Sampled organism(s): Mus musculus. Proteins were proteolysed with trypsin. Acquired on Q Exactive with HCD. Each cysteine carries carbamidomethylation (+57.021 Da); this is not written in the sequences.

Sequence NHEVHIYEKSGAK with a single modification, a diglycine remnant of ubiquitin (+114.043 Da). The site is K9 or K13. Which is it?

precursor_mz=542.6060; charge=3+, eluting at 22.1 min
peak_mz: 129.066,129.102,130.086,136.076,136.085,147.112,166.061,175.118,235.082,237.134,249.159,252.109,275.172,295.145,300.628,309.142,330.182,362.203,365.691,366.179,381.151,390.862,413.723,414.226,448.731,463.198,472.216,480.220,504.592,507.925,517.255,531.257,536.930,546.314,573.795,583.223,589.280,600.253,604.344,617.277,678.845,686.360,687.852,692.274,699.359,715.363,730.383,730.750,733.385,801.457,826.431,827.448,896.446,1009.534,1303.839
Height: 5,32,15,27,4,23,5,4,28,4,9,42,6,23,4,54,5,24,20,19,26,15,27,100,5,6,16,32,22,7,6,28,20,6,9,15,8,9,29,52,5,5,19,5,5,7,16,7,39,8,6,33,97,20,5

The residue carrying it is K9: NHEVHIYEK(gg)SGAK. Placement on K9 fits y(1) at 147.112, y(3) at 275.172 and y(4) at 362.203; placement on K13 does not.

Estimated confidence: 0.99
Annotation:
GA internal	129.07
y(1)-H2O	129.10
y(1)-NH3	130.09
imm Y	136.08
y(1)	147.11
b(2)-NH3	235.08
VH internal	237.13
b(2)	252.11
y(3)	275.17
b(5)-NH3 2+	300.63
b(5) 2+	309.14
y(4)	362.20
HEV internal	366.18
b(3)	381.15
y(7) 2+	448.73
b(4)-NH3	463.20
b(4)	480.22
y(12) 3+	504.59
parent-NH3 3+	536.93
y(9) 2+	573.80
a(5)	589.28
b(5)-NH3	600.25
y(5)	604.34
b(5)	617.28
y(11)-H2O 2+	678.85
y(11) 2+	687.85
y(6)-H2O	715.36
y(6)	733.39
y(7)	896.45
y(8)	1009.53